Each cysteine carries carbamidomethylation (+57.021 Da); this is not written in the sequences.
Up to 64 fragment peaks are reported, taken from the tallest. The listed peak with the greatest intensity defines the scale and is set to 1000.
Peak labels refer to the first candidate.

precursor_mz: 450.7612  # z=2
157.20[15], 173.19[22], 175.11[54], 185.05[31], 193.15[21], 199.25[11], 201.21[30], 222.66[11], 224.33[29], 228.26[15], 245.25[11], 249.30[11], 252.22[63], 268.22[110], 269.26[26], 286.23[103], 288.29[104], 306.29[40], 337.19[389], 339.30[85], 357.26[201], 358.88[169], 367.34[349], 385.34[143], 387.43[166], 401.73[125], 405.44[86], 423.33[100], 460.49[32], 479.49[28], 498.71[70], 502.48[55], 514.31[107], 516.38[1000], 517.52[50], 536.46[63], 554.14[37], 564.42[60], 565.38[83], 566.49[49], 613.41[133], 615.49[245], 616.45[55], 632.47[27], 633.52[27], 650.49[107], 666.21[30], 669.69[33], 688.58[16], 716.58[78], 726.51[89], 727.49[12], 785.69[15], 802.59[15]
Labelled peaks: 175.11 is y1 +R; 288.29 is y2 +I; 387.43 is y3 +V; 516.38 is y4 +E; 615.49 is y5 +V; 716.58 is y6 +T; 358.88 is y6++; 185.05 is b2 +(+27.99)-GV; 286.23 is b3 +T; 385.34 is b4 +V; 514.31 is b5 +E; 613.41 is b6 +V; 726.51 is b7 +I; 268.22 is b3-H2O; 367.34 is b4-H2O; 357.26 is a4; 517.52 is y4 13C; 616.45 is y5 13C; 727.49 is b7 13C
Proposed peptide: (+27.99)-GVTVEVIR (90%)
Mods: formylation on the N-terminus
Chemical formula: C39H69N11O13
Monoisotopic mass: 899.5076 Da
Matched intensity: 64%
Order taken from the database: G1-V2

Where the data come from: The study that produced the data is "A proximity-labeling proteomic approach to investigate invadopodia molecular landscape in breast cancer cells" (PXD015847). Derived from Homo sapiens. Sample details: strain: MDA-MB-231; material: cells; extract: avidin pulldown of biotinylated proteins. The enzyme used for digestion was trypsin. The measurements were made on LTQ Orbitrap Velos. Fragment m/z values are accurate only to about 0.5.